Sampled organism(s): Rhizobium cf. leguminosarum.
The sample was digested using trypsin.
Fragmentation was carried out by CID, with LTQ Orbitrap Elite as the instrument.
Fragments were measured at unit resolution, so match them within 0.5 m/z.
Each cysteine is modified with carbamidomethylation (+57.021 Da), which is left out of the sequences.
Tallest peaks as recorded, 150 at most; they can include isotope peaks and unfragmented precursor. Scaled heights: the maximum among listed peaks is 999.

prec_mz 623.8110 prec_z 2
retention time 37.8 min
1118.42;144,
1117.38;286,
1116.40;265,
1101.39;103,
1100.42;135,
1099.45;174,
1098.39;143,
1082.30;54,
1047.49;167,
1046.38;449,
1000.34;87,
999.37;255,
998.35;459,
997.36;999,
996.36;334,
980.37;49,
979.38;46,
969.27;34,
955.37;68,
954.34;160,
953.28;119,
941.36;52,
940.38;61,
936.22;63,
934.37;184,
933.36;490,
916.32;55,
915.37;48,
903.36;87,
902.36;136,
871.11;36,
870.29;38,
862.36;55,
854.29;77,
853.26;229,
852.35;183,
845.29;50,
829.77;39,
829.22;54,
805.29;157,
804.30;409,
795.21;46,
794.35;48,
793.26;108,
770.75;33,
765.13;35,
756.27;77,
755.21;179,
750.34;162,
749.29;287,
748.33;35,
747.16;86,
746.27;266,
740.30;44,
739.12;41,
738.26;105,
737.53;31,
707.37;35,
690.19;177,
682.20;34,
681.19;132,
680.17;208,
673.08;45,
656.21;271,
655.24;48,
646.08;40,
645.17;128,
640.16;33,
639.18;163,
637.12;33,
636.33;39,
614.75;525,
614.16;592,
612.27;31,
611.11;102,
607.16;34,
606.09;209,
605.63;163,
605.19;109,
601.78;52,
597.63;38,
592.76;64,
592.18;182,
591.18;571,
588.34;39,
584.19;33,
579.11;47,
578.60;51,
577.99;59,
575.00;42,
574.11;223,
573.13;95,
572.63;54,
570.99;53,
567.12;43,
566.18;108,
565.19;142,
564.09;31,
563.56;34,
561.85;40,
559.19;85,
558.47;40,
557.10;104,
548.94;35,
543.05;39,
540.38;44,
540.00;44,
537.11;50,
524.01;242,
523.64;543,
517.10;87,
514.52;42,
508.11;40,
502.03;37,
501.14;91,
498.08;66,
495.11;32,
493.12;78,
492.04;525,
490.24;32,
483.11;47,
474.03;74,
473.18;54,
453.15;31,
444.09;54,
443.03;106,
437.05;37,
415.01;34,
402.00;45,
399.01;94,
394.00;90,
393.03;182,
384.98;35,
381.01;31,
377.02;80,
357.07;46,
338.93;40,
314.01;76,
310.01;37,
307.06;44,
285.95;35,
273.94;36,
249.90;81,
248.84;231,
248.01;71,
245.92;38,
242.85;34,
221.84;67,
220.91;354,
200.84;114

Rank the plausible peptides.
1. AEIENVVDETK, probability 0.99

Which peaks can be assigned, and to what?
248.01 is y2 | 377.02 is y3 | 492.04 is y4 | 591.18 is y5 | 690.19 is y6 | 804.30 is y7 | 933.36 is y8 | 1046.38 is y9 | 523.64 is y9²⁺ | 200.84 is b2 | 314.01 is b3 | 443.03 is b4 | 557.10 is b5 | 656.21 is b6 | 755.21 is b7 | 870.29 is b8 | 915.37 is y8-H2O | 916.32 is y8-NH3 | 639.18 is b6-NH3 | 738.26 is b7-NH3 | 852.35 is b8-H2O | 853.26 is b8-NH3 | 614.75 is p-H2O²⁺ | 493.12 is y4 iso1 | 592.18 is y5 iso1 | 640.16 is b6-NH3 iso1 | 739.12 is b7-NH3 iso1 | 756.27 is b7 iso1 | 805.29 is y7 iso1 | 854.29 is b8-NH3 iso1 | 934.37 is y8 iso1 | 1047.49 is y9 iso1

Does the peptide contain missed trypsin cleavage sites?
None were missed.

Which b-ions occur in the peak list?
b2, b3, b4, b5, b6, b7 and b8.

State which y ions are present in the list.
y2, y3, y4, y5, y6, y7, y8 and y9.

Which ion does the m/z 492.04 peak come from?
At m/z 492.04: y4, corresponding to the last 4 residues (DETK), charge 1+.